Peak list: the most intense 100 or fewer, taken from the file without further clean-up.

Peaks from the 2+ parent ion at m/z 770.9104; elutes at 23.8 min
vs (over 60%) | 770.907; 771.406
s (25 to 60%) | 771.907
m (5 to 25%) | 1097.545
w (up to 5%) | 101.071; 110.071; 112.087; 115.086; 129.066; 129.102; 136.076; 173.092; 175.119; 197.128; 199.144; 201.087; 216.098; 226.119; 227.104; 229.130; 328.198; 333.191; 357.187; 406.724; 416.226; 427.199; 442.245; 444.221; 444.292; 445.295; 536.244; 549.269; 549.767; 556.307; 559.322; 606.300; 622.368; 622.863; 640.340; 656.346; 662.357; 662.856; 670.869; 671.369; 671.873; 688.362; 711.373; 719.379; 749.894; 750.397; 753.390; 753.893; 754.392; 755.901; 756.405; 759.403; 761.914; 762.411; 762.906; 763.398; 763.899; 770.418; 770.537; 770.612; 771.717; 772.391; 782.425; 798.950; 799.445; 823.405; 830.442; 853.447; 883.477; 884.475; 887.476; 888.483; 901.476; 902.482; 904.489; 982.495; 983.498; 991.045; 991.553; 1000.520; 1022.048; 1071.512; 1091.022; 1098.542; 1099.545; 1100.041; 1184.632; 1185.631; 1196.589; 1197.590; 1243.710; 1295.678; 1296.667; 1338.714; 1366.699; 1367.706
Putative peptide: AERSPVAAAEDVVAR
How sure: 99%
Modifications: none
Molecular formula: C64H109N21O23
Calculated mass: 1539.8005 Da
Explained intensity: 88%
Bonds covered: 12 of 14
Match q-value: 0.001
Source protein: Alpha-N-acetylglucosaminidase (Amuc_1220, B2URG0)
Species: Akkermansia muciniphila
Neutral mass: 1539.806 Da
Peptide ends: one end was not made by the enzyme
Peaks accounted for:
175.119  y1 +R
444.292  y4 +VVA
559.322  y5 +D
688.362  y6 +E
759.403  y7 +A
830.442  y8 +A
901.476  y9 +A
1184.632  y12 +SPV
670.869  y13^2 +R
201.087  b2 +AE
357.187  b3 +R
444.221  b4 +S
640.340  b6 +PV
711.373  b7 +A
782.425  b8 +A
853.447  b9 +A
982.495  b10 +E
549.269  b11^2 +D
1196.589  b12 +V
1295.678  b13 +V
1366.699  b14 +A
229.130  y2-NH3
328.198  y3-NH3
406.724  y8-H2O^2
883.477  y9-H2O
662.357  y13-NH3^2
427.199  b4-NH3
173.092  a2
416.226  a4
761.914  p-H2O^2
770.907  p^2
197.128  internal-PV
199.144  internal-VV
112.087  immonium R-NH3
445.295  y4 iso1
549.767  b11^2 iso1
662.856  y13-NH3^2 iso1
671.369  y13^2 iso1
671.873  y13^2 iso2
762.411  p-H2O^2 iso1
762.906  p-H2O^2 iso2
771.406  p^2 iso1
771.907  p^2 iso2
884.475  y9-H2O iso1
902.482  y9 iso1
983.498  b10 iso1
1185.631  y12 iso1
1197.590  b12 iso1
1367.706  b14 iso1

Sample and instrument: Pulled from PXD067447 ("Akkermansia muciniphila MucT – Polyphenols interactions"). Source organism: Akkermansia muciniphila ATCC BAA-835. Experimental condition: strain: MucT (ATCC BAA-835); material: cells; medium: basal medium; treatment: vehicle control; time: 12 h. Protease used: trypsin. Instrument used: Orbitrap Exploris 480. Fragmentation used: HCD.